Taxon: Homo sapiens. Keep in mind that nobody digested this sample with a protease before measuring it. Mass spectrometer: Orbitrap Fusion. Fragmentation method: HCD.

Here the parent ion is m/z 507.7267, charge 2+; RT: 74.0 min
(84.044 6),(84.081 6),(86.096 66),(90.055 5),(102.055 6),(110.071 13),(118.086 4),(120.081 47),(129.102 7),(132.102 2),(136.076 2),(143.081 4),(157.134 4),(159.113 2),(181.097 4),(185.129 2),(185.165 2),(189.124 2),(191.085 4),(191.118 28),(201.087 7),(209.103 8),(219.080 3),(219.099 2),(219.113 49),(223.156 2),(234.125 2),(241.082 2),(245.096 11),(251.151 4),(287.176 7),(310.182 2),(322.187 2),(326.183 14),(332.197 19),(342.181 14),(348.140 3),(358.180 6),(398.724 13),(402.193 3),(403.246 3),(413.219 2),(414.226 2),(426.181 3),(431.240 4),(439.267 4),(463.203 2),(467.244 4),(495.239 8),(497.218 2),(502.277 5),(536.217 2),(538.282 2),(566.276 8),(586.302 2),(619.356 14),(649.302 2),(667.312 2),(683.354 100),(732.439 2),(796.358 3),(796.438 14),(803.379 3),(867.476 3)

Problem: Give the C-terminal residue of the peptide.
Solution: The residue is alanine (A).

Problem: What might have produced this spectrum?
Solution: SMSTFIEEA
P(correct): 95%

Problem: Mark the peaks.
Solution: 84.044 [E-H2O immonium], 86.096 [L/I immonium], 90.055 [y1], 102.055 [E immonium], 120.081 [F immonium], 191.085 [a2], 201.087 [y2-H2O], 219.080 [b2], 219.099 [y2], 348.140 [y3], 536.217 [b5-H2O], 649.302 [b6-H2O], 667.312 [b6], 796.358 [b7]
Apparently also in the isolation window: FAIPM[Oxidation]IHAV (2+, m/z 507.78): 118.086 [y1], 189.124 [y2], 219.113 [b2], 326.183 [y3], 332.197 [b3], 439.267 [y4], 586.302 [y5], 683.354 [y6], 796.438 [y7], 867.476 [y8]